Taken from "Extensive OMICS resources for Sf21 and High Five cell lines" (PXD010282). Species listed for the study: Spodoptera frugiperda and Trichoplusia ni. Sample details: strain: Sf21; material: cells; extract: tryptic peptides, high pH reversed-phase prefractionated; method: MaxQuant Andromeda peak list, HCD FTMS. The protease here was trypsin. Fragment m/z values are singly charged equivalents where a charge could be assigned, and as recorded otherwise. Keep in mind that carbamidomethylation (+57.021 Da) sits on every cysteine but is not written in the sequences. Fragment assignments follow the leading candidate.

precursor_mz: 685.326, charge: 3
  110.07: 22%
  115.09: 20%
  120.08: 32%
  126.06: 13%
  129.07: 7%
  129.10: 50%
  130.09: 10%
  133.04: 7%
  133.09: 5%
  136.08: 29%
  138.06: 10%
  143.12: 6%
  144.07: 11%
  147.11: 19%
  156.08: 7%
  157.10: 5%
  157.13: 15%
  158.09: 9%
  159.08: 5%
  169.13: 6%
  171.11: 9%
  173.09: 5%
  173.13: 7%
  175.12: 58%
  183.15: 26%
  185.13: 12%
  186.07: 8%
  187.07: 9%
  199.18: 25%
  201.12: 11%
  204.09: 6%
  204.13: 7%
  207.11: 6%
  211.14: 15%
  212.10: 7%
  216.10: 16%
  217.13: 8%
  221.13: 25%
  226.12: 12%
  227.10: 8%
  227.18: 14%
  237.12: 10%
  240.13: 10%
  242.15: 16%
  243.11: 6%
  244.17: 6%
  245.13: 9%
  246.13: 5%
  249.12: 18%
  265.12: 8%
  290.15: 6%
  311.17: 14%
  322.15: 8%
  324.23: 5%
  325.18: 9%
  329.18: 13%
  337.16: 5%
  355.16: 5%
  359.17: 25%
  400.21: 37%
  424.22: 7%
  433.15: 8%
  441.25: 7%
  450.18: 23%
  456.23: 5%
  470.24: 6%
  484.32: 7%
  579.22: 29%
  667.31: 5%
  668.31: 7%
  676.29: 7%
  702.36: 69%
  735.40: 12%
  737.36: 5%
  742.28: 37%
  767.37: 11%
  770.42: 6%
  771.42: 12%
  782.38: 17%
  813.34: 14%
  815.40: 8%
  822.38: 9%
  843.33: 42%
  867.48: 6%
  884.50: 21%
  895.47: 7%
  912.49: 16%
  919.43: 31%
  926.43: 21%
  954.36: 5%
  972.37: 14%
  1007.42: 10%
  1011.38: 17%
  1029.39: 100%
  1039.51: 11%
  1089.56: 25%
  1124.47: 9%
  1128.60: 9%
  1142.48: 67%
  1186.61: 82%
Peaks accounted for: 175.12 is y1 +R, 290.15 is y2 +D, 450.18 is y3 +C, 579.22 is y4 +E, 742.28 is y5 +Y, 843.33 is y6 +T, 972.37 is y7 +E, 1029.39 is y8 +G, 1142.48 is y9 +L, 216.10 is b2 +TN, 221.13 is b4^2+ +KP, 702.36 is b6 +FN, 400.21 is b7^2+ +P, 912.49 is b8 +L, 158.09 is y1-NH3, 433.15 is y3-NH3, 954.36 is y7-H2O, 1011.38 is y8-H2O, 1124.47 is y9-H2O, 424.22 is b4-NH3, 782.38 is b7-NH3, 895.47 is b8-NH3, 884.50 is a8, 143.12 is internal-LG-CO, 159.08 is internal-GE-CO, 171.11 is internal-LG, 183.15 is internal-PL-CO, 187.07 is internal-GE, 199.18 is internal-LL-CO, 211.14 is internal-PL, 212.10 is internal-NP, 217.13 is internal-PF-CO, 227.18 is internal-LL, 237.12 is internal-TY-CO, 245.13 is internal-PF, 265.12 is internal-TY, 324.23 is internal-PLL, 325.18 is internal-NPL, 359.17 is internal-PFN, 456.23 is internal-PFNP, 120.08 is imm(F), 133.04 is imm(C(cam)), 136.08 is imm(Y)
Plausible peptides:
- TNKPFNPLLGETYECDR	99%
Bonds covered: 13 of 16
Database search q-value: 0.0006
Residues whose order the peaks leave open: T1-N2, K3-P4, F5-N6